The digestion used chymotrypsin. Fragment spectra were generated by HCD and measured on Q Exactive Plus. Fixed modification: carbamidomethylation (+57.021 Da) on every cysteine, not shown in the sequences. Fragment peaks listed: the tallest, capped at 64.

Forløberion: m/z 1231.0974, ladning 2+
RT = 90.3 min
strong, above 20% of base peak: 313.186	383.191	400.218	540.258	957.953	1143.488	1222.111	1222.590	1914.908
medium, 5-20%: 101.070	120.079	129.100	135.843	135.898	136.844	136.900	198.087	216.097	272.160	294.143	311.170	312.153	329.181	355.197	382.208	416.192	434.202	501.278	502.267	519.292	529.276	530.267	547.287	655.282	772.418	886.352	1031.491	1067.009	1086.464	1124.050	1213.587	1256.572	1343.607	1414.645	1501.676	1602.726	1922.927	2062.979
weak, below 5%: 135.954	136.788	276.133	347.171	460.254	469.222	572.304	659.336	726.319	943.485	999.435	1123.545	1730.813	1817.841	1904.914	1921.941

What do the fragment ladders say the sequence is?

Taking the precursor at m/z 1231.0974 with its charge of 2+, we get a neutral mass of 2460.180 Da.

y ladder as read from the C-terminus, with water plus a proton (19.018) as the base:
y? 469.222: +450.204 = an unread stretch
y? 540.258: +71.036 = A
y? 655.282: +115.024 = D
y? 726.319: +71.037 = A
y? 886.352: +160.033 = C(+57.02)
y? 999.435: +113.083 = L/I
y? 1086.464: +87.029 = S
y? 1143.488: +57.024 = G
y? 1256.572: +113.084 = L/I
y? 1343.607: +87.035 = S
y? 1414.645: +71.038 = A
y? 1501.676: +87.031 = S
y? 1602.726: +101.050 = T
y? 1730.813: +128.087 = K
y? 1817.841: +87.028 = S
y? 1914.908: +97.067 = P
Taking the last y ion from MH+ leaves 546.28 = an unread stretch

We read the b series from the N-terminus, starting from a proton (1.007):
b2 216.097: +215.090 = possibly N + T, or Q + S
b3 329.181: +113.084 = L/I
b4 400.218: +71.037 = A
b5 547.287: +147.069 = F
b? 1921.941: +1374.654 = an unread stretch

Putting the steps together: <gap 215.090>LAFPSKTSASLGSLCADA<gap 450.204>. This is not a full sequence. Each L may be isoleucine.

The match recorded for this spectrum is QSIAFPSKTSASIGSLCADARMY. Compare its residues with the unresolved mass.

The gap of 215.090 is QS, calculated 215.091.
The gap of 450.204 is RMY, calculated 450.205.
Peptide mass: 2460.178 Da (calculated).

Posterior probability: 99%
Assignments: 101.070 is a1; 120.079 is imm F; 198.087 is b2-H2O; 216.097 is b2; 272.160 is int SIA; 311.170 is b3-H2O; 312.153 is b3-NH3; 313.186 is int PSK; 329.181 is b3; 382.208 is b4-H2O; 383.191 is b4-NH3; 400.218 is b4; 460.254 is int FPSK; 469.222 is y3; 519.292 is a5; 529.276 is b5-H2O; 540.258 is y4; 547.287 is b5; 572.304 is int PSKTSA; 655.282 is y5; 726.319 is y6; 886.352 is y7; 943.485 is b9-NH3; 957.953 is y18 2+; 999.435 is y8; 1031.491 is y19 2+; 1067.009 is y20 2+; 1086.464 is y9; 1123.545 is y21 2+; 1124.050 is y21 2+ isotope; 1143.488 is y10; 1222.590 is parent-NH3 2+; 1256.572 is y11; 1343.607 is y12; 1414.645 is y13; 1501.676 is y14; 1602.726 is y15; 1730.813 is y16; 1817.841 is y17; 1904.914 is b19-NH3; 1914.908 is y18; 1921.941 is b19